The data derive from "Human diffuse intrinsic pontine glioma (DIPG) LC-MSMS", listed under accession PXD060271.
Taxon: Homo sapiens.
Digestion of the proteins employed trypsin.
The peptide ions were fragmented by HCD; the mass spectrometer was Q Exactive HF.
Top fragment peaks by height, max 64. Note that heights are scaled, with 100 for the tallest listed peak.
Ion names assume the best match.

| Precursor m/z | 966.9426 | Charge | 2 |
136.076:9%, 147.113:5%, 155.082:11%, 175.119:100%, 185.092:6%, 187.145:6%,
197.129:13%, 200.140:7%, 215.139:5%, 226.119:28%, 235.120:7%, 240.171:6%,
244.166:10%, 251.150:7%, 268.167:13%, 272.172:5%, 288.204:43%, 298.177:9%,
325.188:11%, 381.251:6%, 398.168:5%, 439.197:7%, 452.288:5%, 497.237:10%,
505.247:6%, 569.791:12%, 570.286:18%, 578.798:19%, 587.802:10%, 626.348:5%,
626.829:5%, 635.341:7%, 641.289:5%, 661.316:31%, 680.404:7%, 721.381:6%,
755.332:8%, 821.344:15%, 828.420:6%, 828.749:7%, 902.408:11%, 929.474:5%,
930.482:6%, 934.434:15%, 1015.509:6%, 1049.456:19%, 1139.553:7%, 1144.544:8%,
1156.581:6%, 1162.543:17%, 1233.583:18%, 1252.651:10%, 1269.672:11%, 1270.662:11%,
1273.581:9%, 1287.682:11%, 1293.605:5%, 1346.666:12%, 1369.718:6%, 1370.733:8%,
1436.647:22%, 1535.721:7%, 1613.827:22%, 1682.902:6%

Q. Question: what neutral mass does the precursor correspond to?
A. 1931.871 Da, i.e. (m/z − 1.00728) × 2.

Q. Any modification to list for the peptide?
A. The answer is yes: propionamide on C14.

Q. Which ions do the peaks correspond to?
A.
imm. Y 136.076
y1 147.113
y2 244.166
b4 398.168
b5 497.237
y4 505.247
y6 755.332
y7 902.408
y8 1015.509
y9 1144.544
y10 1273.581
y11 1436.647
y12 1535.721

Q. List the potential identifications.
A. GDPQVYEELFSYSC[Propionamide]PK (confidence 99%)

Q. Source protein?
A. Eukaryotic translation initiation factor 3 subunit L (EIF3L, Q9Y262), residues 404 to 419.

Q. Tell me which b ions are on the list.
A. b4 and b5.

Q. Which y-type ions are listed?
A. y1, y2, y4, y6, y7, y8, y9, y10, y11 and y12.